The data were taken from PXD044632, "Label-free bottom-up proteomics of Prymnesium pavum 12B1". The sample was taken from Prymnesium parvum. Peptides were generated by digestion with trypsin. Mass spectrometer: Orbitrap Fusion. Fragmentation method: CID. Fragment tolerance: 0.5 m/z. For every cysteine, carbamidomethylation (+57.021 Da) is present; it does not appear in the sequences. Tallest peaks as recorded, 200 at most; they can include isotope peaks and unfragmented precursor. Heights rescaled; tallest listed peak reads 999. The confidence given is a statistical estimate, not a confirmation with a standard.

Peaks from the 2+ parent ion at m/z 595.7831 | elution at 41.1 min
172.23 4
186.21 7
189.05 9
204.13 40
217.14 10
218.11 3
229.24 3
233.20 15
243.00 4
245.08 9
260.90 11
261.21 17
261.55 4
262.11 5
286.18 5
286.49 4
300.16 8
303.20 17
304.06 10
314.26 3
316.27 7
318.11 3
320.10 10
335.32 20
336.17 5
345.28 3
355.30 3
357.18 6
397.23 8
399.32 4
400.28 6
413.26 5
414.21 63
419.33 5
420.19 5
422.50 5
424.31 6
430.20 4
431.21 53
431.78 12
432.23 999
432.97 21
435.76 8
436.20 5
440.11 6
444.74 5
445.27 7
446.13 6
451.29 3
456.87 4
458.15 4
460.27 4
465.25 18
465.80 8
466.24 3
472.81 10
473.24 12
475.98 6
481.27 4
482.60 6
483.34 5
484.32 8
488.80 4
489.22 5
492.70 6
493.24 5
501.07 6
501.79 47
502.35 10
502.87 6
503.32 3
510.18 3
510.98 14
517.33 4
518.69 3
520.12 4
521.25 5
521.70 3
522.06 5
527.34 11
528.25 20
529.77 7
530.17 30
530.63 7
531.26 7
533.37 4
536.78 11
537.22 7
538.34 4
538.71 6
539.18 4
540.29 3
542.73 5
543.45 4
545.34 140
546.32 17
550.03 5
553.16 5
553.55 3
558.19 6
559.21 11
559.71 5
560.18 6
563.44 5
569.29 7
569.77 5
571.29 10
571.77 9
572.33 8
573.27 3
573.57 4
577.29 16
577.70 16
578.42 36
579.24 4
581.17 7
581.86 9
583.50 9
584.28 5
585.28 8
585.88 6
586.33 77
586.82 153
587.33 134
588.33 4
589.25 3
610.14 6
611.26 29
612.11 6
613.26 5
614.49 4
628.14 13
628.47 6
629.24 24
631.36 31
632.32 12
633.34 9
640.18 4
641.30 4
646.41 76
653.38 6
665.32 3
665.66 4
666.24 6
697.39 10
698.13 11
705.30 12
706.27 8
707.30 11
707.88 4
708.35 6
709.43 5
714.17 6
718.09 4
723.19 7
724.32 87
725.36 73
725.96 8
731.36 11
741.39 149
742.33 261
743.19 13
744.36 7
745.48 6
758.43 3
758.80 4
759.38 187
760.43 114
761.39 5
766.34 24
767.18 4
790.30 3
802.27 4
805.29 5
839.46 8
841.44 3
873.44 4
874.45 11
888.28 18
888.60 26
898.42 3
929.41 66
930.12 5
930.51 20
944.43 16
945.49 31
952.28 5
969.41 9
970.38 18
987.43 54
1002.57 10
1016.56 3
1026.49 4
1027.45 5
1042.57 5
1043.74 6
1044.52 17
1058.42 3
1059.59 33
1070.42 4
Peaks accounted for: 432.23: y4+ | 742.33: b7-NH3+ | 759.38: b7+ | 586.82: p-H2O++ | 741.39: b7-H2O+ | 545.34: y5+ | 760.43: y7+ | 987.43: b9+ | 431.21: b4+ | 501.79: y9++ | 204.13: y2+ | 1059.59: y10+ | 888.60: y8+ | 629.24: b6-NH3+ | 546.32: y5+ iso1 | 743.19: b7-NH3+ iso1 | 761.39: y7+ iso1
Proposed peptide: MGNQNTLPMGK
Match confidence: 99%
Monoisotopic mass: 1189.5584 Da | Error: -5.6 ppm | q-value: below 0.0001 | Protein: Uncharacterized protein (AB1Y20_015210, A0AB34JX60) | Organism: Prymnesium parvum